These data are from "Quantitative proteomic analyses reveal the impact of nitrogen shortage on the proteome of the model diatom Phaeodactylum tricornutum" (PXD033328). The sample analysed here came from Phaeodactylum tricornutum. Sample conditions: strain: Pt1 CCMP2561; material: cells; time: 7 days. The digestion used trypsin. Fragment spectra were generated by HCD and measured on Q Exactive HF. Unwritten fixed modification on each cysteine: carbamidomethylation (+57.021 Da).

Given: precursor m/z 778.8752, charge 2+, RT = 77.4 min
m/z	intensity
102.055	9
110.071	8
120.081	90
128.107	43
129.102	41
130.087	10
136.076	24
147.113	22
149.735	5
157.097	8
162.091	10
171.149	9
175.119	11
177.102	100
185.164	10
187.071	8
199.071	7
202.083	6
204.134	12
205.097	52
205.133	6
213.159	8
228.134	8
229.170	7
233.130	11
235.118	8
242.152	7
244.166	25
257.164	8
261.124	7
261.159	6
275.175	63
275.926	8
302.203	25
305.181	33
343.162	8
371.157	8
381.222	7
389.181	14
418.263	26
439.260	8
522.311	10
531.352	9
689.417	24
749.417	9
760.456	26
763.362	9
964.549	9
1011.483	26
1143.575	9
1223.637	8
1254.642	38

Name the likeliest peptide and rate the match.
GFESGDGFAGTLLTGK [90%]

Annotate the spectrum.
102.055 → Imm-E
120.081 → Imm-F
129.102 → y1-H2O+
130.087 → y1-NH3+
147.113 → y1+
177.102 → a2+
204.134 → y2+
205.097 → b2+
305.181 → y3+
418.263 → y4+
531.352 → y5+
689.417 → y7+
760.456 → y8+
964.549 → y10+
1223.637 → y13+

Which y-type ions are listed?
y1, y2, y3, y4, y5, y7, y8, y10 and y13.

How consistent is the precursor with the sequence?
Error -10.3 ppm vs. calculated m/z 778.8832.

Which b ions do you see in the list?
b2.